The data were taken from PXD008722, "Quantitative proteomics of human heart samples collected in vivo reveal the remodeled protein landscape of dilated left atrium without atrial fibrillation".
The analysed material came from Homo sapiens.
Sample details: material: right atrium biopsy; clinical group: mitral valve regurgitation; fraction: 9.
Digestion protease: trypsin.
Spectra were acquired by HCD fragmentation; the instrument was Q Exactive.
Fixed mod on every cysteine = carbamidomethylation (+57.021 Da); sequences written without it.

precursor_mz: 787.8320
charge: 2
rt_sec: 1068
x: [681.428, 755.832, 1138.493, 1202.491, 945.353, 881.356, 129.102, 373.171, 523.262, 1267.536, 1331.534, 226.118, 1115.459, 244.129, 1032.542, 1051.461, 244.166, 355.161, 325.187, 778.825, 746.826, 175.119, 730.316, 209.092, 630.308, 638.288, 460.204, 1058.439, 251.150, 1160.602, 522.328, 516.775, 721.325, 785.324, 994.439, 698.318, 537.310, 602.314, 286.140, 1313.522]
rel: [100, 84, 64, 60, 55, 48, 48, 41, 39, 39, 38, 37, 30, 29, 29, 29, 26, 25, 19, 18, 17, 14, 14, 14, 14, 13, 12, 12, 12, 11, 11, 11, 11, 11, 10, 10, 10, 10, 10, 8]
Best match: DKESGICM[Oxidation]DSGGFR (secure)
Modified residues: oxidation on M8
Formula: C62H99N19O25S2
Calculated mass: 1573.6501 Da
Explained intensity: 71%
Organism: Homo sapiens
Precursor neutral mass: 1573.649 Da
Residues whose order the peaks leave open: S10-F13
Peak annotations: 175.119 is y1; 226.118 is b2-H2O; 244.129 is b2; 355.161 is b3-H2O; 373.171 is b3; 460.204 is b4; 523.262 is y5; 602.314 is a6; 630.308 is b6; 638.288 is y6; 698.318 is y13-CH4SO++; 721.325 is y7-CH4SO; 730.316 is y13++; 755.832 is precursor-CH4SO++; 778.825 is precursor-H2O++; 785.324 is y7; 881.356 is y8-CH4SO; 945.353 is y8; 994.439 is y9-CH4SO; 1051.461 is y10-CH4SO; 1058.439 is y9; 1115.459 is y10; 1138.493 is y11-CH4SO; 1202.491 is y11; 1267.536 is y12-CH4SO; 1313.522 is y12-H2O; 1331.534 is y12